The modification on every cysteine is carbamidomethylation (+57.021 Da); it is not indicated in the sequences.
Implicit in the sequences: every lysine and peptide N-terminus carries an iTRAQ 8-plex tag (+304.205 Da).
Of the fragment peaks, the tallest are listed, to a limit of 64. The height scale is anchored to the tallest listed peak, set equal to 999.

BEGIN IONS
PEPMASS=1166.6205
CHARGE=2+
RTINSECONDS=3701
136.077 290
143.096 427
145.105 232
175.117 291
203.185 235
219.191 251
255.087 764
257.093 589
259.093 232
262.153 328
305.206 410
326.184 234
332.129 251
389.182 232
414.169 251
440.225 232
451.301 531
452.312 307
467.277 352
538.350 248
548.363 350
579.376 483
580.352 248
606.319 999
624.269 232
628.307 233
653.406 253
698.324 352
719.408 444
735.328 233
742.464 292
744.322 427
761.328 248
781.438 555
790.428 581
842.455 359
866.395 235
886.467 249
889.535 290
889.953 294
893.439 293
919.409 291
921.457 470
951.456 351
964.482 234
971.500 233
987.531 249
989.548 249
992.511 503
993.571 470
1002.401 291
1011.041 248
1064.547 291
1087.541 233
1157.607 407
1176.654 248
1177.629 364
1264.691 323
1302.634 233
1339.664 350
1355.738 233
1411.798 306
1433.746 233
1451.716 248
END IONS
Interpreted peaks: [(579.38, "y3"), (781.44, "y5"), (993.57, "y7"), (1411.80, "y11"), (606.32, "b2"), (719.41, "b3"), (790.43, "b4"), (992.51, "b6"), (1176.65, "b8"), (136.08, "imm Y")]
Leading candidate: WDIAMAAIYLVSDAGK - probable, 90%
Mods: only the fixed ones
Chemical formula: C93[13C]14H170N24[15N]2O29S
Backbone bonds with an ion: 9 of 15
Protein: 2,4-dienoyl-CoA reductase [(3E)-enoyl-CoA-producing] (Ahy_B03g066338, A0A445A3R7)
Taxon: Arachis hypogaea

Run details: Source species: Arachis hypogaea. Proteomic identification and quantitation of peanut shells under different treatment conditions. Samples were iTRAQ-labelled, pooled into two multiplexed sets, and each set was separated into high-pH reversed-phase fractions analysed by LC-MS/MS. The digest was prepared with trypsin. Instrument: TripleTOF 5600.